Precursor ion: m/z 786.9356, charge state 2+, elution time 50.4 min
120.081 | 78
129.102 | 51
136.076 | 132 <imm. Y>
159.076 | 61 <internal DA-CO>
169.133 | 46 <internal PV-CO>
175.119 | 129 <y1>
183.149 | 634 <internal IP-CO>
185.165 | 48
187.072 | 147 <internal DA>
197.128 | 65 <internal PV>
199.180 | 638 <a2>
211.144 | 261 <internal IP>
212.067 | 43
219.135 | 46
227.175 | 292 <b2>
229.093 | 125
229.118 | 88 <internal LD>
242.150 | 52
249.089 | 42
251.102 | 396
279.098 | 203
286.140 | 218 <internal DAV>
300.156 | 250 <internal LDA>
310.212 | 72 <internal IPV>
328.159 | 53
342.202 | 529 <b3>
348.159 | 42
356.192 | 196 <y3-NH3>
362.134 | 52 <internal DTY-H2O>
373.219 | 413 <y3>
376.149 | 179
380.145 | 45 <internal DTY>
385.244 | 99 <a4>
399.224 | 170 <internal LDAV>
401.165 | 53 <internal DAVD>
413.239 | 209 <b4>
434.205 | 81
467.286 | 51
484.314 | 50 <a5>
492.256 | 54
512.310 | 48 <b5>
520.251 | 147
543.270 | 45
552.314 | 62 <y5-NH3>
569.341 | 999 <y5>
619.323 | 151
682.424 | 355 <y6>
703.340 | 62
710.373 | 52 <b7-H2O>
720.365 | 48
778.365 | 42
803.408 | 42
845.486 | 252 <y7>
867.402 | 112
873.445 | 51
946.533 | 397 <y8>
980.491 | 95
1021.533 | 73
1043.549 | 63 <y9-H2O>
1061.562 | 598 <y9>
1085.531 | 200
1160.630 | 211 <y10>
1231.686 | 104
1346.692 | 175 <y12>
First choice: LLDAVDTYIPVPTR 0.99
Mods: none; Formula: C72H117N17O22; Theoretical neutral mass: 1571.8559 Da; Precursor mass error: +0.5 ppm; Explained intensity: 75%; Bonds covered: 10 of 13; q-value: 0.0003; Protein match: Elongation factor Tu, mitochondrial (Tufm, Q8BFR5); Residues: 239-252; Observed mass: 1571.857 Da

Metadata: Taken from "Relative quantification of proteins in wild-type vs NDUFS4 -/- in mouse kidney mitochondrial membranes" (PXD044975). The specimen is from Mus musculus. The study examines how loss of complex I subunit NDUFS4, in a mouse model of Leigh syndrome, affects complex I structure, assembly and function. This dataset gives label-free relative quantification of proteins in kidney mitochondrial membranes from wild-type and ndufs4 knockout littermates, with repeated injections of one sample per genotype. Experimental condition: material: kidney mitochondrial membranes; genotype: Ndufs4 knockout (-/-); health: Leigh syndrome model; time: age 4-5 weeks. The digestion used trypsin. Acquisition details: instrument Q Exactive HF, fragmentation HCD.